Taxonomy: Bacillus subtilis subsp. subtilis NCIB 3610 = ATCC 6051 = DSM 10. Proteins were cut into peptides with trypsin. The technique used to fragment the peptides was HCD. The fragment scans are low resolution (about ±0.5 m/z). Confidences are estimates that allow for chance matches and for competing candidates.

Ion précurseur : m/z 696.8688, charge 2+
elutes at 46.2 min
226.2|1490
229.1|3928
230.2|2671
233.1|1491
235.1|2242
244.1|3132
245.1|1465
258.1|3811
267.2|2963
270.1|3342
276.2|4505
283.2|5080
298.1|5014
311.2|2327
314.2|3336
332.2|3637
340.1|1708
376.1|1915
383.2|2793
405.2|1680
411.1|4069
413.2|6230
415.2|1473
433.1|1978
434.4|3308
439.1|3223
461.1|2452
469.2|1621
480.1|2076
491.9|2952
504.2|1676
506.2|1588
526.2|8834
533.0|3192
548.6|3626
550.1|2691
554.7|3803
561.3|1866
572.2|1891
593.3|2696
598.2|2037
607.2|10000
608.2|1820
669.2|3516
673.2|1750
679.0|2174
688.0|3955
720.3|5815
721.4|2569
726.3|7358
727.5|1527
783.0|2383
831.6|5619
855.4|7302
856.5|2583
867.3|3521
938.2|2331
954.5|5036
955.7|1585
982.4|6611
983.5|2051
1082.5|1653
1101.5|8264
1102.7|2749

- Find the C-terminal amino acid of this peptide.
  Arginine, R.

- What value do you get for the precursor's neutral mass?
  Neutral mass = 2 × (m/z − 1.00728) = 1391.723 Da.

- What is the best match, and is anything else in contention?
  YFQVEGPLNIGR (confident, 99%)

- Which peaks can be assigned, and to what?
  283.2 = a2, 311.2 = b2, 411.1 = a3, 439.1 = b3, 572.2 = y5, 669.2 = y6, 688.0 = parent-H2O++, 726.3 = y7, 727.5 = y7 13C, 855.4 = y8, 856.5 = y8 13C, 954.5 = y9, 1082.5 = y10

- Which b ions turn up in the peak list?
  b2 and b3.

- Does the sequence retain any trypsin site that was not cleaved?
  Zero missed sites.